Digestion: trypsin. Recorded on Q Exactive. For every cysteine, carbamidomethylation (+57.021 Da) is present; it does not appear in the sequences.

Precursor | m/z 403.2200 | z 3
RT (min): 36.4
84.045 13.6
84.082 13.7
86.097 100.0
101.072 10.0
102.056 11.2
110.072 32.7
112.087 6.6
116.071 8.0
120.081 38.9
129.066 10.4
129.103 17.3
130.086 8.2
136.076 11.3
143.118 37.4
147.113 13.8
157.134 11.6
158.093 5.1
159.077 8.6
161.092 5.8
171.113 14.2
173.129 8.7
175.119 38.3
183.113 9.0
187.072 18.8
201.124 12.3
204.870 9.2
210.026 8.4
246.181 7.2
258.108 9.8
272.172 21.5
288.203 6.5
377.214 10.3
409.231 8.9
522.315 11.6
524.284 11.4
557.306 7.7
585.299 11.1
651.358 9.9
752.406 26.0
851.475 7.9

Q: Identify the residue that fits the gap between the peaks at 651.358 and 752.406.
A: The interval measures 101.048 and matches threonine (T), residue mass 101.048.

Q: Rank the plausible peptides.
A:
1) VAGEVTELHPR: 0.99

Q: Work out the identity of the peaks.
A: 175.119 is y1+, 272.172 is y2+, 409.231 is y3+, 522.315 is y4+, 651.358 is y5+, 752.406 is y6+, 851.475 is y7+, 171.113 is b2+, 158.093 is y1-NH3+, 143.118 is a2+, 101.072 is internal AG-CO, 129.066 is internal AG, 159.077 is internal GE-CO, 173.129 is internal VT-CO, 183.113 is internal VT-H2O, 187.072 is internal GE, 201.124 is internal VT, 258.108 is internal AGE, 84.045 is imm(E-H2O), 86.097 is imm(L/I), 102.056 is imm(E), 110.072 is imm(H), 112.087 is imm(R-NH3)

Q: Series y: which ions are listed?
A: y1, y2, y3, y4, y5, y6 and y7.

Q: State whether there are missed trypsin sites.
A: No site was missed.

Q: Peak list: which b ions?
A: b2.

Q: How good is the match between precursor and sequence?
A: m/z calculated: 403.2192. Resulting error: +2.1 ppm.